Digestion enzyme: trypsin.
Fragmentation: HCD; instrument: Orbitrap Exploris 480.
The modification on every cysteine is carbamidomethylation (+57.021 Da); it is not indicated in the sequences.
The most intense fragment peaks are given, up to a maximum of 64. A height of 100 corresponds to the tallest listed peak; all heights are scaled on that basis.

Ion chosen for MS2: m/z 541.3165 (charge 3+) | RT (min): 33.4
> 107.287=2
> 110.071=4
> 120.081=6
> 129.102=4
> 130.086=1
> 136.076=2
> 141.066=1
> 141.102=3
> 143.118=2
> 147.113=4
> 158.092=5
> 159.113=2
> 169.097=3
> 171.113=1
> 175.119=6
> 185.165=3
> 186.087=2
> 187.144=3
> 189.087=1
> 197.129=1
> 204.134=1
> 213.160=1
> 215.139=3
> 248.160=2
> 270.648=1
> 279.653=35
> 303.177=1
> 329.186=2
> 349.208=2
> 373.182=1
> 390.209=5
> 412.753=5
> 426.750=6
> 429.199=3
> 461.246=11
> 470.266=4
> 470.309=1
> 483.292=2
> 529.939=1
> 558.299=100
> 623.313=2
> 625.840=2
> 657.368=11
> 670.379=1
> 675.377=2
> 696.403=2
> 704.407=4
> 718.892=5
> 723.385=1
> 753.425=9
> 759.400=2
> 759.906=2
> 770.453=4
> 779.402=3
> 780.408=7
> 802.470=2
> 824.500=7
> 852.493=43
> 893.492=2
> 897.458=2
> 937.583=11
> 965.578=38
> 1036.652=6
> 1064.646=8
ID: LTVRPEGVIVPASQR, secure
Modifications: none
Formula: C71H124N22O21
Monoisotopic mass: 1620.9311 Da
Precursor mass error: -2.1 ppm
Explained intensity: 80%
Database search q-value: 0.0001
From protein: Aldehyde dehydrogenase (C0Q92_18035, A0A8G2E493)
Position in protein: 135-149
Residues the ladder does not order: L1-T2, V3-R4, P5-E6
What each peak is:
- y1 +R, 175.119
- y2 +Q, 303.177
- y3 +S, 390.209
- y4 +A, 461.246
- y5 +P, 558.299
- y5++, 279.653
- y6 +V, 657.368
- y6++, 329.186
- y7 +I, 770.453
- y13++, 704.407
- b2 +LT, 215.139
- b4 +VR, 470.309
- b6 +PE, 696.403
- b7 +G, 753.425
- b8 +V, 852.493
- b8++, 426.750
- b9 +I, 965.578
- b9++, 483.292
- b10 +V, 1064.646
- y1-NH3, 158.092
- y3-NH3, 373.182
- y5-H2O++, 270.648
- b2-H2O, 197.129
- a2, 187.144
- a8, 824.500
- a9, 937.583
- a10, 1036.652
- internal-PA-CO, 141.102
- internal-PA, 169.097
- internal-VI-CO, 185.165
- internal-VI, 213.160